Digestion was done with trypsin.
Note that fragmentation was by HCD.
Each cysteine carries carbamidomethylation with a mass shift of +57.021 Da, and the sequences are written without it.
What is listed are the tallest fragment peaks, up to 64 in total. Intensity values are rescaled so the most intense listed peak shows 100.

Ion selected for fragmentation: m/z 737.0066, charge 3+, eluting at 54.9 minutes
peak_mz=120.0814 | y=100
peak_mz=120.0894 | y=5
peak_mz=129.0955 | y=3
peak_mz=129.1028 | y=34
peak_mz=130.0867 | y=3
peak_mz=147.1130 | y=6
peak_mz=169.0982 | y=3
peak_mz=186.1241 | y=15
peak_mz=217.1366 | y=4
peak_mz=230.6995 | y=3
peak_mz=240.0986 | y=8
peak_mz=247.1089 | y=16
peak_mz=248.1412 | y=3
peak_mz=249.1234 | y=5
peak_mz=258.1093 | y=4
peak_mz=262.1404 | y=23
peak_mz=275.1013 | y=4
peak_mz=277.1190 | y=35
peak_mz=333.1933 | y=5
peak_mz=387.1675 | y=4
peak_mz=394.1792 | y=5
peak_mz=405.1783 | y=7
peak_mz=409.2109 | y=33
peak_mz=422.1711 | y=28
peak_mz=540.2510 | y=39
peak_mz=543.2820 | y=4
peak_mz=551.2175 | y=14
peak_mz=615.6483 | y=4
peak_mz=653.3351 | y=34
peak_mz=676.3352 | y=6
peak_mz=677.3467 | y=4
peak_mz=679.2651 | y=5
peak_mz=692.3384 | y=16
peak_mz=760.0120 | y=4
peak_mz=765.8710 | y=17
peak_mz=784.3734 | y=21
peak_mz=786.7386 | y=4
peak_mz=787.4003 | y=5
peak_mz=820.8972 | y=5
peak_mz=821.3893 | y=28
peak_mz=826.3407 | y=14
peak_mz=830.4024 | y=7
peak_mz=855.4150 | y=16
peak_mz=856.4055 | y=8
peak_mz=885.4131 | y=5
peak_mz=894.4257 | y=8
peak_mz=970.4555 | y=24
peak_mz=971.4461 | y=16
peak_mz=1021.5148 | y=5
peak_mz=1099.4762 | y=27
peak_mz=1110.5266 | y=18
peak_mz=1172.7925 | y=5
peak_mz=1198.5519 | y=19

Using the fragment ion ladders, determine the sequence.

Neutral mass 2207.998 Da (precursor m/z 737.0066, 3+).

The y ladder begins at 19.018 (water plus a proton) and is read from the C-terminus:
y1 147.1130: +128.0952 = K
y2 262.1404: +115.0274 = D
y3 409.2109: +147.0705 = F
y4 540.2510: +131.0401 = M
y5 653.3351: +113.0841 = L/I
y6 784.3734: +131.0383 = M
y7 855.4150: +71.0416 = A
y8 970.4555: +115.0405 = D
y10 1198.5519: +228.0964 = a gap that could be D + L/I, or E + V, or M + P, or N + N
Mass difference, last y ion to MH+: 1010.45 = a gap of unknown composition

The b ladder begins at 1.007 (a proton) and is read from the N-terminus:
b? 275.1013: +274.0940 = a gap of unknown composition
b? 422.1711: +147.0698 = F
b? 551.2175: +129.0464 = E
b? 679.2651: +128.0476 = Q
b? 826.3407: +147.0756 = F
b? 1110.5266: +284.1859 = a gap that could be K + R

From b 826.3407, y 1198.5519 and the neutral mass: 185.12 = a gap that could be G + K
From b 1110.5266, y 1198.5519 and the neutral mass: 99.07 = V
From b 1110.5266, y 970.4555 and the neutral mass: 129.03 = E

What the steps support is [gap 274.0940]FEQF[gap 185.12]VEDAMLMFDK; they leave the rest open. Mass does not tell L from I, so L stands for either.

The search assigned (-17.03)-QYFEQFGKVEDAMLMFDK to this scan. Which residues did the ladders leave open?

The gap of 274.0940 is (-17.03)-QY, calculated 274.095.
The gap of 185.12 is GK, calculated 185.116.
Its calculated mass is 2207.991 Da, and the precursor gives 2207.998.

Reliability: 0.99
Annotation:
ion	m/z
immonium F	120.0814
y4	540.2510
FE internal	277.1190
y1-H2O	129.1028
y5	653.3351
y3	409.2109
b3	422.1711
y14-NH3++	821.3893
y9	1099.4762
y8	970.4555
y2	262.1404
y6	784.3734
y10	1198.5519
b9	1110.5266
y13++	765.8710
y7	855.4150
y12++	692.3384
a2	247.1089
GK internal	186.1241
b6	826.3407
b4	551.2175
EQ-H2O internal	240.0986
y15++	894.4257
FEQ internal	405.1783
y1	147.1130
y14-H2O++	820.8972
FGK internal	333.1933
y15-H2O++	885.4131
b5	679.2651
a3	394.1792
FE-CO internal	249.1234
b2	275.1013
EQ internal	258.1093
FEQ-H2O internal	387.1675
y1-NH3	130.0867